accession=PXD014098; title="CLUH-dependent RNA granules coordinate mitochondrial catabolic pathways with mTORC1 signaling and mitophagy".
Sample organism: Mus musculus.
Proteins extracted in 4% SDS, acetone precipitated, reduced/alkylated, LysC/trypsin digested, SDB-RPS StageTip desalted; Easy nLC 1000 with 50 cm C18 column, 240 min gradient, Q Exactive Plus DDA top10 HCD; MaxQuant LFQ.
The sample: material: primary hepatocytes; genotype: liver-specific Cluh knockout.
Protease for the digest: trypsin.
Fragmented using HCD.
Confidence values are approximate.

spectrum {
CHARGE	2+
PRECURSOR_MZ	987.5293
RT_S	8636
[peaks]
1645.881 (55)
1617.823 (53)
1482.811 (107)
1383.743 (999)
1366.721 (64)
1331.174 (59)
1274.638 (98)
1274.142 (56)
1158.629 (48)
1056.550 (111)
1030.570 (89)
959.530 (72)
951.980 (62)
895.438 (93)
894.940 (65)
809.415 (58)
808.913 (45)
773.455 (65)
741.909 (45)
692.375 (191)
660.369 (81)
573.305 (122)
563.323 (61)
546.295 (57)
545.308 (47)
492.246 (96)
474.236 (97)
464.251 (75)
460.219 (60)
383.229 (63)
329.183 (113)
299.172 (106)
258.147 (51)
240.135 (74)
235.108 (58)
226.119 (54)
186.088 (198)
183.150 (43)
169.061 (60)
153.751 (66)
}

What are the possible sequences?
GSIAYVPQQAWIQNGTIK
Assignment confidence: firm
Other contenders: none

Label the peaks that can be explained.
226.119: internal PQ; 235.108: internal AY; 240.135: b3-H2O; 258.147: b3; 329.183: b4; 464.251: a5; 474.236: b5-H2O; 492.246: b5; 573.305: b6-H2O; 660.369: y6; 692.375: y12(2+); 741.909: y13(2+); 773.455: y7; 959.530: y8; 1030.570: y9; 1158.629: y10; 1366.721: y12-NH3; 1383.743: y12; 1482.811: y13; 1645.881: y14

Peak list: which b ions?
b3, b4 and b5.

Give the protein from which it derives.
ATP-binding cassette sub-family C member 2 (Abcc2, Q8VI47), residues 697 to 714.

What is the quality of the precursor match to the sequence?
From the calculated m/z, 987.5258, an error of +3.5 ppm follows.

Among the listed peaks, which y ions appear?
y6, y7, y8, y9, y10, y12, y13 and y14.